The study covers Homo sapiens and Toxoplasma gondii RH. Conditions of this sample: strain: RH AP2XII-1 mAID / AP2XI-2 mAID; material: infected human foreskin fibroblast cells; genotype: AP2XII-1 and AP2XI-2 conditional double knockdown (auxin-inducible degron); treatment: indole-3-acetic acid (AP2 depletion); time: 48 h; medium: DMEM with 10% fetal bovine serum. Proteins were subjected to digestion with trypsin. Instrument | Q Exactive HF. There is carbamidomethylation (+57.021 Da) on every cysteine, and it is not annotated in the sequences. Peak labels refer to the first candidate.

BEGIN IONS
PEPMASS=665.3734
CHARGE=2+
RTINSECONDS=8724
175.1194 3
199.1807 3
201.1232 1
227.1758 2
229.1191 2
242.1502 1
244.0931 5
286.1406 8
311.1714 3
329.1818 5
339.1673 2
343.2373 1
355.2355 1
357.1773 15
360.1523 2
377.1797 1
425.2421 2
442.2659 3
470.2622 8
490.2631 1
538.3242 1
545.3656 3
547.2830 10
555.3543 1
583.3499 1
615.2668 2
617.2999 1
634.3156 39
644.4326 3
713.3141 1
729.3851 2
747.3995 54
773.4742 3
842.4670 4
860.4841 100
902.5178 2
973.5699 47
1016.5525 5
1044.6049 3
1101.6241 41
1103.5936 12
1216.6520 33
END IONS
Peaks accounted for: 175.1194 y(1) +R, 377.1797 y(3) +SD, 490.2631 y(4) +I, 547.2830 y(5) +G, 634.3156 y(6) +S, 747.3995 y(7) +I, 860.4841 y(8) +L, 973.5699 y(9) +I, 1044.6049 y(10) +A, 1101.6241 y(11) +G, 1216.6520 y(12) +D, 229.1191 b(2) +ID, 286.1406 b(3) +G, 357.1773 b(4) +A, 470.2622 b(5) +I, 583.3499 b(6) +L, 360.1523 y(3)-NH3, 729.3851 y(7)-H2O, 842.4670 y(8)-H2O, 339.1673 b(4)-H2O, 201.1232 a(2), 329.1818 a(4), 442.2659 a(5), 555.3543 a(6), 242.1502 internal-GAI, 244.0931 internal-DGA, 355.2355 internal-GAIL
Leading candidate: IDGAILISGISDR
Estimated confidence: very strong, 99%
Mods: none
Calculated mass: 1328.7300 Da
Precursor mass error: +1.7 ppm
Matched intensity: 90%
Bonds covered: 11 of 12
Observed mass: 1328.732 Da
Order not fixed by the main ion series: S11-D12
Probable second peptide in the scan: LLSNEEVTALIK [z=2] - 227.1758 b(2), 545.3656 y(5), 644.4326 y(6), 773.4742 y(7), 902.5178 y(8), 1103.5936 y(10)